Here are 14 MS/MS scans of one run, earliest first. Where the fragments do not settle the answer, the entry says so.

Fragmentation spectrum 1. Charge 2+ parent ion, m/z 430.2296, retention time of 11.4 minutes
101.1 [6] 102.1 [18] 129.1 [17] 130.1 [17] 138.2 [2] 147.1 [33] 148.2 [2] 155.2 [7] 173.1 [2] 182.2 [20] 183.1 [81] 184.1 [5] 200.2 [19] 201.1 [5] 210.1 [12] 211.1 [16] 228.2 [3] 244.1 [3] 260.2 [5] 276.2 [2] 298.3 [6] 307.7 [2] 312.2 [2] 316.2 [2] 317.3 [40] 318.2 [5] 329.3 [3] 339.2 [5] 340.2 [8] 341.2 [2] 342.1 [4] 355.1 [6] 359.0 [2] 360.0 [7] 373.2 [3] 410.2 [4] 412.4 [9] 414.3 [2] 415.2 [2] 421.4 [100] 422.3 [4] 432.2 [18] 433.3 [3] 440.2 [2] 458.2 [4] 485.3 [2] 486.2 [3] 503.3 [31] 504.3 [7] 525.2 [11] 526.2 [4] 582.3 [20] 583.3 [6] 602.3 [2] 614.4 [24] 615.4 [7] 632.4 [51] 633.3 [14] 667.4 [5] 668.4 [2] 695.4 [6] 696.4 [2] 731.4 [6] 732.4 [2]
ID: QVEADGLK 99%
Ion assignments: 147.1 = y1+ | 260.2 = y2+ | 317.3 = y3+ | 432.2 = y4+ | 503.3 = y5+ | 632.4 = y6+ | 731.4 = y7+ | 228.2 = b2+ | 129.1 = y1-H2O+ | 130.1 = y1-NH3+ | 414.3 = y4-H2O+ | 485.3 = y5-H2O+ | 486.2 = y5-NH3+ | 614.4 = y6-H2O+ | 210.1 = b2-H2O+ | 211.1 = b2-NH3+ | 339.2 = b3-H2O+ | 340.2 = b3-NH3+ | 410.2 = b4-H2O+ | 525.2 = b5-H2O+ | 582.3 = b6-H2O+ | 695.4 = b7-H2O+ | 101.1 = a1+ | 200.2 = a2+ | 329.3 = a3+ | 421.4 = parent-H2O++ | 433.3 = y4+ iso1 | 504.3 = y5+ iso1 | 633.3 = y6+ iso1 | 732.4 = y7+ iso1

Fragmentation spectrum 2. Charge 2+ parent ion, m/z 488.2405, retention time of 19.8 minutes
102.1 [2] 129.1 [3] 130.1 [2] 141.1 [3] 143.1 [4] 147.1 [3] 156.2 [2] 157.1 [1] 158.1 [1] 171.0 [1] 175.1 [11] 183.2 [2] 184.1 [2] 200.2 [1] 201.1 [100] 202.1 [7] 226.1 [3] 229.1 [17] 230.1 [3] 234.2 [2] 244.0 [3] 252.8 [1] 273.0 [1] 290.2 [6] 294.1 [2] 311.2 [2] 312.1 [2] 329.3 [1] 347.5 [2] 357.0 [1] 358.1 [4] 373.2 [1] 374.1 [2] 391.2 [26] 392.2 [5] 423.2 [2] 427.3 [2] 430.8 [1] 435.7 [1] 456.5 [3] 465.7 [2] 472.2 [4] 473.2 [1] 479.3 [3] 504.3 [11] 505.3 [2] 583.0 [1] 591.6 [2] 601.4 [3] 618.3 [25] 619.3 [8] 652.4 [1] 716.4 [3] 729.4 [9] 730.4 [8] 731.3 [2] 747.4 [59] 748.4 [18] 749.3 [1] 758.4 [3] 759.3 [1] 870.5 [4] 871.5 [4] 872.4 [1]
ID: EAAEAATNAK 35%; else MPEWKER 5%; else anything else 60%
The evidence is split between these peptides.
Ion assignments, taking the likeliest candidate: 147.1 = y1+ | 504.3 = y5+ | 201.1 = b2+ | 472.2 = b5+ | 129.1 = y1-H2O+ | 183.2 = b2-H2O+ | 102.1 = a1+ | 479.3 = parent-H2O++ | 473.2 = b5+ iso1 | 505.3 = y5+ iso1

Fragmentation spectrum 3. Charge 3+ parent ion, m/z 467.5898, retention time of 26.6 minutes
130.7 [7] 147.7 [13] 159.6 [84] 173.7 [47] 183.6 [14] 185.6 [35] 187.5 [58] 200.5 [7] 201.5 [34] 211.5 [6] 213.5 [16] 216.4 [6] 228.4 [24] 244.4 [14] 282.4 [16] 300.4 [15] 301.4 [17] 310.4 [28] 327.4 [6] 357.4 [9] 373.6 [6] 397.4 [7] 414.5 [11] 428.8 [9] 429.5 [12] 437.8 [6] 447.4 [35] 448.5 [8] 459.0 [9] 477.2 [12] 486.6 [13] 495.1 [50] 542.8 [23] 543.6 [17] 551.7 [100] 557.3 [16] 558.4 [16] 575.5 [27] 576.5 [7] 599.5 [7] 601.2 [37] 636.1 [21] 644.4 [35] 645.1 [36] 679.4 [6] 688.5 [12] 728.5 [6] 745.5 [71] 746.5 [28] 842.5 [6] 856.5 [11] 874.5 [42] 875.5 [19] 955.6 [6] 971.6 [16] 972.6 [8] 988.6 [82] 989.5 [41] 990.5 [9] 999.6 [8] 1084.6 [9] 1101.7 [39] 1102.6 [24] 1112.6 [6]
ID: ISVLNEGIQHYK 99%
Ion assignments: 310.4 = y2+ | 447.4 = y3+ | 575.5 = y4+ | 688.5 = y5+ | 745.5 = y6+ | 373.6 = y6++ | 874.5 = y7+ | 437.8 = y7++ | 988.6 = y8+ | 495.1 = y8++ | 1101.7 = y9+ | 551.7 = y9++ | 601.2 = y10++ | 644.4 = y11++ | 300.4 = b3+ | 357.4 = b7++ | 558.4 = y4-NH3+ | 728.5 = y6-NH3+ | 856.5 = y7-H2O+ | 971.6 = y8-NH3+ | 448.5 = y3+ iso1 | 576.5 = y4+ iso1 | 746.5 = y6+ iso1 | 875.5 = y7+ iso1 | 972.6 = y8-NH3+ iso1 | 989.5 = y8+ iso1 | 1102.6 = y9+ iso1

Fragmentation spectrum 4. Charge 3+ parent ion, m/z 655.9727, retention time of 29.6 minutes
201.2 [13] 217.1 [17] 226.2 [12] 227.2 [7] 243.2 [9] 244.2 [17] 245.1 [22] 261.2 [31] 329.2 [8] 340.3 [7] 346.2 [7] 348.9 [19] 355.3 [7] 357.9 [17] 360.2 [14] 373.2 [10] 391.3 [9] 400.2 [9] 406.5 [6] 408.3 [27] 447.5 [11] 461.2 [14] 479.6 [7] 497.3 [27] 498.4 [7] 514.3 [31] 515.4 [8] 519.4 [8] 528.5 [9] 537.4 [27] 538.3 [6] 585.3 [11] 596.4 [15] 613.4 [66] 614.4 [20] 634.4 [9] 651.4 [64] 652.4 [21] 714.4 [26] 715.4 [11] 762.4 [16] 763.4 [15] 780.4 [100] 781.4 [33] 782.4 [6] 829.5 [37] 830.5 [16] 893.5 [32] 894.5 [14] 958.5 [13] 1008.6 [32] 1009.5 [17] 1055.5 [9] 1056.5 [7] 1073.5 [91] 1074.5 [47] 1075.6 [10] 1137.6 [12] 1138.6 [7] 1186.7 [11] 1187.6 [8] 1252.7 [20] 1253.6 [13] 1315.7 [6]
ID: KAEANVTDEDLENEFNK 99%
Ion assignments: 261.2 = y2+ | 408.3 = y3+ | 537.4 = y4+ | 651.4 = y5+ | 780.4 = y6+ | 893.5 = y7+ | 447.5 = y7++ | 1008.6 = y8+ | 1137.6 = y9+ | 1252.7 = y10+ | 329.2 = b3+ | 400.2 = b4+ | 514.3 = b5+ | 613.4 = b6+ | 714.4 = b7+ | 357.9 = b7++ | 829.5 = b8+ | 958.5 = b9+ | 1073.5 = b10+ | 1186.7 = b11+ | 1315.7 = b12+ | 243.2 = y2-H2O+ | 244.2 = y2-NH3+ | 519.4 = y4-H2O+ | 634.4 = y5-NH3+ | 762.4 = y6-H2O+ | 497.3 = b5-NH3+ | 596.4 = b6-NH3+ | 406.5 = b8-H2O++ | 1055.5 = b10-H2O+ | 528.5 = b10-H2O++ | 498.4 = b5-NH3+ iso1 | 515.4 = b5+ iso1 | 538.3 = y4+ iso1 | 614.4 = b6+ iso1 | 652.4 = y5+ iso1 | 781.4 = y6+ iso1 | 830.5 = b8+ iso1 | 894.5 = y7+ iso1 | 1009.5 = y8+ iso1 | 1074.5 = b10+ iso1 | 1138.6 = y9+ iso1 | 1187.6 = b11+ iso1 | 1253.6 = y10+ iso1

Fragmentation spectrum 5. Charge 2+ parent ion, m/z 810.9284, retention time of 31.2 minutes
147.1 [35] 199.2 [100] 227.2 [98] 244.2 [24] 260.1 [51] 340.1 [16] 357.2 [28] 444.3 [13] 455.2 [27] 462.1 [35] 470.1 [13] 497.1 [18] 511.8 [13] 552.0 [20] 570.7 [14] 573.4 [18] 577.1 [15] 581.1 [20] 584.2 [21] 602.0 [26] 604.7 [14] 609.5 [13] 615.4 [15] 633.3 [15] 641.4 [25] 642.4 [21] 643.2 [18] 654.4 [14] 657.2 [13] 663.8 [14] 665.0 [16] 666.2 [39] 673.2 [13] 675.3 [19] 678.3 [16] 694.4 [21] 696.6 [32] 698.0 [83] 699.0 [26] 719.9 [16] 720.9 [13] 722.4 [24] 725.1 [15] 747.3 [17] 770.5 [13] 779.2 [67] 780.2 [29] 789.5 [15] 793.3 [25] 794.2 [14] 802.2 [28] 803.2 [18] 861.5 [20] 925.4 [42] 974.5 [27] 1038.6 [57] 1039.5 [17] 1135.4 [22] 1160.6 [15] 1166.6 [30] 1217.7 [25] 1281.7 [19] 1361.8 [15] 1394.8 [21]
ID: LILDKLNSM[Oxidation]DSDIK 99%
Ion assignments: 147.1 = y1+ | 260.1 = y2+ | 462.1 = y4+ | 577.1 = y5+ | 925.4 = y8+ | 1038.6 = y9+ | 1166.6 = y10+ | 1281.7 = y11+ | 641.4 = y11++ | 1394.8 = y12+ | 698.0 = y12++ | 227.2 = b2+ | 340.1 = b3+ | 455.2 = b4+ | 696.6 = b6+ | 1361.8 = b12+ | 357.2 = y3-H2O+ | 444.3 = y4-H2O+ | 199.2 = a2+ | 793.3 = y7-H2O+ or b7-NH3+ | 802.2 = parent-H2O++ | 1039.5 = y9+ iso1

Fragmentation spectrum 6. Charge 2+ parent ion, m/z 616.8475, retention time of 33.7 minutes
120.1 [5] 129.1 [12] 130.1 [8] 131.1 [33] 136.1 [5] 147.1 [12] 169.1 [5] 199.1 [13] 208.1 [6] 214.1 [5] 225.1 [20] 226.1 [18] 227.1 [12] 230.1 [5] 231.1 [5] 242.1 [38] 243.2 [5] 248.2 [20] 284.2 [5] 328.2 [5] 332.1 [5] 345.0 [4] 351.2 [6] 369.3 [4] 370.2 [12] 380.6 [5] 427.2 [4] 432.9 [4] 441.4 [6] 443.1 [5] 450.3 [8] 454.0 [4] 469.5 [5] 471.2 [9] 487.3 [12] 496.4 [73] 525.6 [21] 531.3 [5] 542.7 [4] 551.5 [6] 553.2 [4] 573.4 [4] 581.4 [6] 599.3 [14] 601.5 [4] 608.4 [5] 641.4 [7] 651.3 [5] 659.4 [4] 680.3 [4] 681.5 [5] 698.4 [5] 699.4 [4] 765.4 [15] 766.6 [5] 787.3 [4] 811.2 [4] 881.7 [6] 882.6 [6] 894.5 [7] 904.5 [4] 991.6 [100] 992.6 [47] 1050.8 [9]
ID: LQPETTLVGFK 95%
Ion assignments: 147.1 = y1+ | 351.2 = y3+ | 765.4 = y7+ | 894.5 = y8+ | 991.6 = y9+ | 496.4 = y9++ | 242.1 = b2+ | 129.1 = y1-H2O+ | 487.3 = y9-H2O++ | 225.1 = b2-NH3+ | 214.1 = a2+ | 450.3 = y4+ or b4-H2O+ | 120.1 = immonium F | 766.6 = y7+ iso1 | 992.6 = y9+ iso1

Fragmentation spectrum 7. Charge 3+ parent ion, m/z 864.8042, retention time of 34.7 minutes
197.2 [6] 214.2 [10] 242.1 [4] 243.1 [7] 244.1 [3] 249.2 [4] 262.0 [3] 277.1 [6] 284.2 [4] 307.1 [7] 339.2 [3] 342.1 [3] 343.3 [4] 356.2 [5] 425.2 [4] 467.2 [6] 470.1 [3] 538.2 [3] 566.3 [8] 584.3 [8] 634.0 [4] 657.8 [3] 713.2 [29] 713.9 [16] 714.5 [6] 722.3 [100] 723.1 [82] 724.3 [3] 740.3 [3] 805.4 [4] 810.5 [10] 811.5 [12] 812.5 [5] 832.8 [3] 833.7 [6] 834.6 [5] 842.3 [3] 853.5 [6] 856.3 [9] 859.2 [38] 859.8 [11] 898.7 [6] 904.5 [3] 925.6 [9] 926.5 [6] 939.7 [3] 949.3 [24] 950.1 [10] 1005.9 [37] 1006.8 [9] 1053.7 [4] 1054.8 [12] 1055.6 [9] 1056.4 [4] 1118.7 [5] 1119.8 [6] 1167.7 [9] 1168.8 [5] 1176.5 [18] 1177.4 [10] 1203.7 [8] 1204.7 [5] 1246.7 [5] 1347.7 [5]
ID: QINQVITESTVIVNKPDNGQAPVK 99%
Ion assignments: 343.3 = y3+ | 925.6 = y9+ | 1053.7 = y10+ | 1167.7 = y11+ | 634.0 = y12++ | 949.3 = y18++ | 1005.9 = y19++ | 1176.5 = y22++ | 242.1 = b2+ | 356.2 = b3+ | 713.9 = b13++ | 810.5 = y8-H2O+ | 811.5 = y8-NH3+ | 339.2 = b3-NH3+ | 467.2 = b4-NH3+ | 566.3 = b5-NH3+ | 214.2 = a2+ | 859.2 = parent-H2O+++ | 812.5 = y8-NH3+ iso1 | 1168.8 = y11+ iso1

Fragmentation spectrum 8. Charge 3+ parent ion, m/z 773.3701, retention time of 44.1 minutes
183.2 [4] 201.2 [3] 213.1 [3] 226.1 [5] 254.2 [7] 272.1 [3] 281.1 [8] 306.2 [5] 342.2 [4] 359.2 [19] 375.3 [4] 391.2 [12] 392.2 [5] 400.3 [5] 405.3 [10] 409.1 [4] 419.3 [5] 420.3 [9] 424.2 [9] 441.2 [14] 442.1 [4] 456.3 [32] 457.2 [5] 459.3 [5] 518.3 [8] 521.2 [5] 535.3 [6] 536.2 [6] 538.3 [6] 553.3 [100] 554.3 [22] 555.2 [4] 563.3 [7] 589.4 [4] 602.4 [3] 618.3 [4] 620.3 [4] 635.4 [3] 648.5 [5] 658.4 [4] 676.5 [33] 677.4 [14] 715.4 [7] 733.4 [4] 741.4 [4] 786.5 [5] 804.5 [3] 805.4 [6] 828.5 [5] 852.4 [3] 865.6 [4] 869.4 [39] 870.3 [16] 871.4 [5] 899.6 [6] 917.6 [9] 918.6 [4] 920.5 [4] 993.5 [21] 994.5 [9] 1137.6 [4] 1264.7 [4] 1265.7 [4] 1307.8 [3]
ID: no confident match

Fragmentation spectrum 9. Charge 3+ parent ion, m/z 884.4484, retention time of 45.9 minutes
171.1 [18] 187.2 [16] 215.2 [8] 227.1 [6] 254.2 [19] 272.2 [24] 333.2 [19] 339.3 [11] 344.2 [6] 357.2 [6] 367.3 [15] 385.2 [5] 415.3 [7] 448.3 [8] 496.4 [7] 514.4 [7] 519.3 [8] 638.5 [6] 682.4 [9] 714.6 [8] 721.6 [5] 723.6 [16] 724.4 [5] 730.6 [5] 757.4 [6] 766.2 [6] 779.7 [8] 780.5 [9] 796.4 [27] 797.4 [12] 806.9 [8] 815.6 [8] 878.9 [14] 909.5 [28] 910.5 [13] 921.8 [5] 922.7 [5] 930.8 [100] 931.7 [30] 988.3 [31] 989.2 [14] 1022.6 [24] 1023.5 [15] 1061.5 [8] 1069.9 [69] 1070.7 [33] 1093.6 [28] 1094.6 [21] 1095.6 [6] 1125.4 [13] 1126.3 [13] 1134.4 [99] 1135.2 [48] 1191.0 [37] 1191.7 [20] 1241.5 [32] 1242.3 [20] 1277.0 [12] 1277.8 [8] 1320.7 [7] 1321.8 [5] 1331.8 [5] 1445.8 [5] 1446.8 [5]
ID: VATIEYDPNRTANIALLNYADGEK 99%
Ion assignments: 333.2 = y3+ | 448.3 = y4+ | 519.3 = y5+ | 682.4 = y6+ | 796.4 = y7+ | 909.5 = y8+ | 1022.6 = y9+ | 1093.6 = y10+ | 1320.7 = y12+ | 930.8 = y17++ | 988.3 = y18++ | 1069.9 = y19++ | 1134.4 = y20++ | 1191.0 = y21++ | 1241.5 = y22++ | 1277.0 = y23++ | 171.1 = b2+ | 272.2 = b3+ | 385.2 = b4+ | 514.4 = b5+ | 339.3 = b6++ | 1331.8 = b12+ | 1445.8 = b13+ | 723.6 = b13++ | 815.6 = b15++ | 254.2 = b3-H2O+ | 367.3 = b4-H2O+ | 496.4 = b5-H2O+ | 714.6 = b13-H2O++ | 357.2 = a4+ | 797.4 = y7+ iso1 | 910.5 = y8+ iso1 | 1023.5 = y9+ iso1 | 1094.6 = y10+ iso1 | 1321.8 = y12+ iso1

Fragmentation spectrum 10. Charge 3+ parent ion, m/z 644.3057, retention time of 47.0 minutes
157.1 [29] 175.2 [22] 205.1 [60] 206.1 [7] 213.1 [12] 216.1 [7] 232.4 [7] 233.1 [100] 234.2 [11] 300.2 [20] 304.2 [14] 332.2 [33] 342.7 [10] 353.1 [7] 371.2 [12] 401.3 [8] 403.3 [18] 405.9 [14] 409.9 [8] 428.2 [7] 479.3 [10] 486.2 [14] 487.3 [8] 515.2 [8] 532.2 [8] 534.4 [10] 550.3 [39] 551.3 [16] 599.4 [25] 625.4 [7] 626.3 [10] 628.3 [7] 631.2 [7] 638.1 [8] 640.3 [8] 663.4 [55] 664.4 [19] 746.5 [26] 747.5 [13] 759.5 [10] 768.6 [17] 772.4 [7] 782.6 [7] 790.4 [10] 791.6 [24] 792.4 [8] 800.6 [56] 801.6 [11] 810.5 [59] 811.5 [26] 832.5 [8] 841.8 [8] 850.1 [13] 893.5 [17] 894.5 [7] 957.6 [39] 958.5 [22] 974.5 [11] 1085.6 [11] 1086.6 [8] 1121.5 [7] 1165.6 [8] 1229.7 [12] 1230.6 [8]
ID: TMVPDSAGSQFFIM[Oxidation]VER 99%
Ion assignments: 175.2 = y1+ | 304.2 = y2+ | 403.3 = y3+ | 550.3 = y4+ | 663.4 = y5+ | 810.5 = y6+ | 405.9 = y6++ | 957.6 = y7+ | 1085.6 = y8+ | 1229.7 = y10+ | 800.6 = y14++ | 850.1 = y15++ | 233.1 = b2+ | 332.2 = b3+ | 631.2 = b6+ | 759.5 = b8+ | 974.5 = b10+ | 1121.5 = b11+ | 157.1 = y1-H2O+ | 532.2 = y4-H2O+ | 534.4 = y8-H2O++ | 791.6 = y14-H2O++ | 216.1 = b2-NH3+ | 371.2 = b8-H2O++ | 205.1 = a2+ | 401.3 = a4+ | 551.3 = y4+ iso1 | 664.4 = y5+ iso1 | 811.5 = y6+ iso1 | 958.5 = y7+ iso1 | 1086.6 = y8+ iso1 | 1230.6 = y10+ iso1

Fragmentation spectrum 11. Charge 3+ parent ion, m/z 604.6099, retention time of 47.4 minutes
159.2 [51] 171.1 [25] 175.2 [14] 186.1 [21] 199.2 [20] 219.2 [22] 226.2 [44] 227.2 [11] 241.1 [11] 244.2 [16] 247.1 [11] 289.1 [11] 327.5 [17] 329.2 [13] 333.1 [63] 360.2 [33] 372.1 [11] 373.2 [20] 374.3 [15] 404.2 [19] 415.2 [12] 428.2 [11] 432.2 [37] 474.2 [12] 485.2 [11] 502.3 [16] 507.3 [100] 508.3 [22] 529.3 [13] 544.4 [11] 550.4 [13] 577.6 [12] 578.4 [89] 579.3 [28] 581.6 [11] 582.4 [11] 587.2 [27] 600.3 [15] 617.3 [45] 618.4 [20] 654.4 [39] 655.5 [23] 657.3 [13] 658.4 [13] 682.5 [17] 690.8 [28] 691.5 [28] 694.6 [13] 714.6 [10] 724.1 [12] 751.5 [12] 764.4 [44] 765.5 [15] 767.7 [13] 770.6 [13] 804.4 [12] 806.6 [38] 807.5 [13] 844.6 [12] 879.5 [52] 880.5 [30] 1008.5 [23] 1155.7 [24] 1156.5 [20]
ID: GQM[Oxidation]VPQFEDWAFANR 99%
Ion assignments: 175.2 = y1+ | 289.1 = y2+ | 360.2 = y3+ | 507.3 = y4+ | 578.4 = y5+ | 764.4 = y6+ | 879.5 = y7+ | 1008.5 = y8+ | 1155.7 = y9+ | 690.8 = y11++ | 186.1 = b2+ | 333.1 = b3+ | 432.2 = b4+ | 529.3 = b5+ | 657.3 = b6+ | 804.4 = b7+ | 415.2 = b4-NH3+ | 159.2 = immonium W | 508.3 = y4+ iso1 | 579.3 = y5+ iso1 | 765.5 = y6+ iso1 | 880.5 = y7+ iso1 | 1156.5 = y9+ iso1

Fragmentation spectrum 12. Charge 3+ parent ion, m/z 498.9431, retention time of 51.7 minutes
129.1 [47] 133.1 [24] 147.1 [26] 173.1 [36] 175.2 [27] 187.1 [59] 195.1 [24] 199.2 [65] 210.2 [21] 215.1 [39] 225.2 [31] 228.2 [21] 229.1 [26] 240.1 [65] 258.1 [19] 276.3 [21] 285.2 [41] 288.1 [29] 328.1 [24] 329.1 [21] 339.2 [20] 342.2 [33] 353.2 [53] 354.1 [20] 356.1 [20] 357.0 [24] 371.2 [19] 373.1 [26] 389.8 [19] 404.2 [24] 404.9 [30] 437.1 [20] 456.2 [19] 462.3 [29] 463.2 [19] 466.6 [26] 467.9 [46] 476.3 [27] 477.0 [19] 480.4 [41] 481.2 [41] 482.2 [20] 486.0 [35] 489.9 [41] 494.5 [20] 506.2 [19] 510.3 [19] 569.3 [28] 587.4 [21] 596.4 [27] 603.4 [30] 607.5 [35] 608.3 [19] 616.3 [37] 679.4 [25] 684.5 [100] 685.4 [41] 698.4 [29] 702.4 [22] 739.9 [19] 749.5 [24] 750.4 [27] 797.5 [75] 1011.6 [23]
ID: no confident match

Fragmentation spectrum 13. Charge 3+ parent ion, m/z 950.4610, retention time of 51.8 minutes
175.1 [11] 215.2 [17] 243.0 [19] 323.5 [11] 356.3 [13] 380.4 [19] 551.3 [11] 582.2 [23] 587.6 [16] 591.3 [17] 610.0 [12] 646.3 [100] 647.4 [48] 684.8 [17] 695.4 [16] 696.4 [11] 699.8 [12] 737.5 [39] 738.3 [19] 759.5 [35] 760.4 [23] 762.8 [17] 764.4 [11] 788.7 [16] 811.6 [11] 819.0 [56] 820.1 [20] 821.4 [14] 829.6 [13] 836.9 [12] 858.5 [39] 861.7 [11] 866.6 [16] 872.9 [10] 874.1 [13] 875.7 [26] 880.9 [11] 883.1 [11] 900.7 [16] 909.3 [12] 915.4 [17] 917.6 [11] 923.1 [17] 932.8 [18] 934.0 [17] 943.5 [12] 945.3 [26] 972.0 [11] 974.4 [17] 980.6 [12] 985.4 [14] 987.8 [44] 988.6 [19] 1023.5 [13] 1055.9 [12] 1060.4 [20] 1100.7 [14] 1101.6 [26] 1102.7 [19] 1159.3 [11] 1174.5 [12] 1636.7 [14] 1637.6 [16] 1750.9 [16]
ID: LTFGDENTHEDVDYILEVIPQM[Oxidation]VR 90%
Ion assignments: 175.1 = y1+ | 646.3 = y5+ | 759.5 = y6+ | 858.5 = y7+ | 987.8 = y8+ | 1100.7 = y9+ | 215.2 = b2+ | 737.5 = b13++ | 1636.7 = b14+ | 819.0 = b14++ | 875.7 = b15++ | 866.6 = b15-H2O++ | 923.1 = b16-H2O++ | 647.4 = y5+ iso1 | 988.6 = y8+ iso1 | 1637.6 = b14+ iso1

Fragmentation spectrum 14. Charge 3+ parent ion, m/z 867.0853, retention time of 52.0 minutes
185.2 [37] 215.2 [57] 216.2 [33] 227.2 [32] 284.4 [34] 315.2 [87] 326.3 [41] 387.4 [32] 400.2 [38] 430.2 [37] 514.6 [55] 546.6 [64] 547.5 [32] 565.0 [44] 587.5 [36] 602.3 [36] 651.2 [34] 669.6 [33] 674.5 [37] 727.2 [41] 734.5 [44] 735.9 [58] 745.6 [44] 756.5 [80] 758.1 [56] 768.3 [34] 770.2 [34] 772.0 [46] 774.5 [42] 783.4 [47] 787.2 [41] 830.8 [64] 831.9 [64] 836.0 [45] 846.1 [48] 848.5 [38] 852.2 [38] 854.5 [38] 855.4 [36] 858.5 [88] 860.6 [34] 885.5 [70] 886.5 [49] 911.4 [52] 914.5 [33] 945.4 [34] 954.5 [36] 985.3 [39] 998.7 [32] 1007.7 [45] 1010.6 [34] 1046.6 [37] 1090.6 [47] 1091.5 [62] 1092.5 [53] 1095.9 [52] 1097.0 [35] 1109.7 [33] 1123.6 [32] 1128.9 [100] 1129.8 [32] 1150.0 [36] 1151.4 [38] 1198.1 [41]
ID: GMGFDALNEKYIDM[Oxidation]IEGGIVDPAK 60%; else GM[Oxidation]GFDALNEKYIDMIEGGIVDPAK 30%
The fragments leave the site open.
Ion assignments, taking the likeliest candidate: 315.2 = y3+ | 430.2 = y4+ | 756.5 = y8+ | 885.5 = y9+ | 998.7 = y10+ | 954.5 = y17++ | 1046.6 = y19++ | 886.5 = y9+ iso1

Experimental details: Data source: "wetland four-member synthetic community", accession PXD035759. Sample details: organism: Ruminiclostridium cellulolyticum + Desulfovibrio vulgaris + Methanospirillum hungatei + Methanosaeta concilii; strain: H10 + Hildenborough + JF-1 + GP6; material: cells (quad-culture cell pellet); medium: modified VM medium with 10 g/L cellulose. Proteolysis was carried out with trypsin. Fragmentation was carried out by HCD, with LTQ Orbitrap Elite as the instrument. Fragment m/z values are accurate only to about 0.5.